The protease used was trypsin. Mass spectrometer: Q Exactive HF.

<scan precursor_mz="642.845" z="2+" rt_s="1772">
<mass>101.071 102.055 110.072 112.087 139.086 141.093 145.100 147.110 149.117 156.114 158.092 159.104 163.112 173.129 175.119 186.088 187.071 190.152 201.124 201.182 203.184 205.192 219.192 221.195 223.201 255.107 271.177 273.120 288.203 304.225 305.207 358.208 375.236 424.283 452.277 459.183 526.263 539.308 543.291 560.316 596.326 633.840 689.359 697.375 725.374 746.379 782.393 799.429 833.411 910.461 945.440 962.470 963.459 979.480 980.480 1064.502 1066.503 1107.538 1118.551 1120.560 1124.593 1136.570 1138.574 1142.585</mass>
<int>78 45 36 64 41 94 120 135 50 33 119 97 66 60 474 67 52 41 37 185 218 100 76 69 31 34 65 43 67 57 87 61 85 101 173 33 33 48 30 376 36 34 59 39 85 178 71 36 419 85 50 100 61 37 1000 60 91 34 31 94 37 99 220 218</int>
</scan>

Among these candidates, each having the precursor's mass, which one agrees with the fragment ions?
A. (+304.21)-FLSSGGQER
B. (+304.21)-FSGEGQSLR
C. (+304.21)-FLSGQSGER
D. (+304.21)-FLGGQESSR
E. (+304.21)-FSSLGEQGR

Answer: B, (+304.21)-FSGEGQSLR. Matched b and y ion counts: 3 for A, 13 for B, 3 for C, 3 for D and 5 for E.

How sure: confident
Identified fragments: imm. Q = 101.07; imm. E = 102.06; imm. R-NH3 = 112.09; y1-NH3 = 158.09; int. SL-CO = 173.13; y1 = 175.12; int. GQ = 186.09; int. GE = 187.07; int. SL = 201.12; int. GQS-H2O = 255.11; y2-NH3 = 271.18; int. GQS = 273.12; y2 = 288.20; y3-NH3 = 358.21; y3 = 375.24; a1 = 424.28; b1 = 452.28; b2 = 539.31; y5-NH3 = 543.29; y5 = 560.32; b3 = 596.33; p-H2O++ = 633.84; y6 = 689.36; b4 = 725.37; y7 = 746.38; b5 = 782.39; y8 = 833.41; b6 = 910.46; b7-H2O = 979.48; b7-NH3 = 980.48